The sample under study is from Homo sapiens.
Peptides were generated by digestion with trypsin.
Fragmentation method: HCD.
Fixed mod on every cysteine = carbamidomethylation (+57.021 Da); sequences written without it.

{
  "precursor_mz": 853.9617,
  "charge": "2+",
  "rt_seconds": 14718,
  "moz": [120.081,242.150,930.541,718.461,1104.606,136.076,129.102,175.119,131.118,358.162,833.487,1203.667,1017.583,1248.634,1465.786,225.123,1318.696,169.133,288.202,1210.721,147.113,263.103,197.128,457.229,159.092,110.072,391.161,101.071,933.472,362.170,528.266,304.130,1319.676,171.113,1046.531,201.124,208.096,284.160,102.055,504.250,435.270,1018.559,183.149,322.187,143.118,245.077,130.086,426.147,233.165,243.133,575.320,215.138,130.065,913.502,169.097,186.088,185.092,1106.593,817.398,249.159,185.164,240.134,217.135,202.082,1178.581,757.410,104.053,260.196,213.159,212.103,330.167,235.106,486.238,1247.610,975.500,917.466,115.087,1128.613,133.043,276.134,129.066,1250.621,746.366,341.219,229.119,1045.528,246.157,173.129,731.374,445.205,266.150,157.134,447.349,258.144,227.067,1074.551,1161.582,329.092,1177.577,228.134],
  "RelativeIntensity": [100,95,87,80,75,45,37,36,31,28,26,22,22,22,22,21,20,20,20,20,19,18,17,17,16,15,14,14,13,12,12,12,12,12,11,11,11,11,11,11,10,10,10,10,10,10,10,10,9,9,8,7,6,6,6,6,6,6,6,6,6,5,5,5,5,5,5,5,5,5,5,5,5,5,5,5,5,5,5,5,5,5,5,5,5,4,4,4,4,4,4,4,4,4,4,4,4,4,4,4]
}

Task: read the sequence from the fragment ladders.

Neutral mass 1705.909 Da (precursor m/z 853.9617, 2+).

y series, read from the C-terminus, beginning at water plus a proton (19.018):
y1 175.119: +156.101 = R
y2 322.187: +147.068 = F
y3 435.270: +113.083 = L/I
y? 718.461: +283.191 = an open gap
y? 833.487: +115.026 = maybe D
y? 930.541: +97.054 = P
y? 1017.583: +87.042 = S
y? 1104.606: +87.023 = S
y? 1203.667: +99.061 = V
y? 1318.696: +115.029 = D
How far from the last y ion to MH+? 388.22 = an open gap

Series: b; read from: N-terminus; start: a proton (1.007):
b2 242.150: +241.143 = a gap that could be L/I + Q
b4 504.250: +262.100 = a gap that could be D + F, or M + M

Joining the ladders at b 242.150 and y 1318.696: 147.08 = F

So far the sequence reads [241.143]FDVSSP[115.026][283.191]LFR, with masses in place of the unread parts. I and L are not distinguished.

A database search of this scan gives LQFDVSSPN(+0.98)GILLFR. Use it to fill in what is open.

241.143 Da is LQ, whose residues add up to 241.143.
115.026 Da is N(+0.98), whose residues add up to 115.027.
283.191 Da is GIL, whose residues add up to 283.190.
Peptide mass: 1705.904 Da (calculated).

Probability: 99%
Fragment assignments:
101.071,Q immonium
120.081,F immonium
143.118,GI-CO internal
171.113,GI internal
175.119,y1
185.092,SP internal
225.123,b2-NH3
235.106,FD-CO internal
242.150,b2
263.103,FD internal
276.134,QF internal
322.187,y2
362.170,FDV internal
391.161,QFD internal
435.270,y3
486.238,b4-H2O
504.250,b4
718.461,y6
833.487,y7
913.502,y8-NH3
930.541,y8
1017.583,y9
1104.606,y10
1203.667,y11
1318.696,y12
1465.786,y13